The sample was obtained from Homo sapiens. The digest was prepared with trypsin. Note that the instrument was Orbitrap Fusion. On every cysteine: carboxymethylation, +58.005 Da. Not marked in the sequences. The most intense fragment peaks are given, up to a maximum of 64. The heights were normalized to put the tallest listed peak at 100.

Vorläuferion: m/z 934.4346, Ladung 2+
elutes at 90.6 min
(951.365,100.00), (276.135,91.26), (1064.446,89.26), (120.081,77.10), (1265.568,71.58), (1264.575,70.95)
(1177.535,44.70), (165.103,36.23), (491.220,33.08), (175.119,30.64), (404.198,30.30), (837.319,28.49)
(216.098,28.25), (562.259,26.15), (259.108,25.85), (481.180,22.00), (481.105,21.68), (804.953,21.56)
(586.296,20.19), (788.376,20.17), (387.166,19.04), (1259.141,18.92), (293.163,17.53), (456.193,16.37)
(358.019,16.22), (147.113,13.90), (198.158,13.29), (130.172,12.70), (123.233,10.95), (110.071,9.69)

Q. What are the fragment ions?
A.
m/z 175.119: y1
m/z 562.259: y5
m/z 837.319: y7
m/z 951.365: y8
m/z 1064.446: y9
m/z 1177.535: y10
m/z 1264.575: y11
m/z 276.135: b2
m/z 404.198: b3
m/z 491.220: b4
m/z 259.108: b2-NH3
m/z 387.166: b3-NH3
m/z 586.296: b5-H2O
m/z 216.098: internal-QS
m/z 120.081: imm(F)
m/z 1265.568: y11 isotope

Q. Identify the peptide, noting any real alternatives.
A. FQQSLSIINNCANSDR (firm)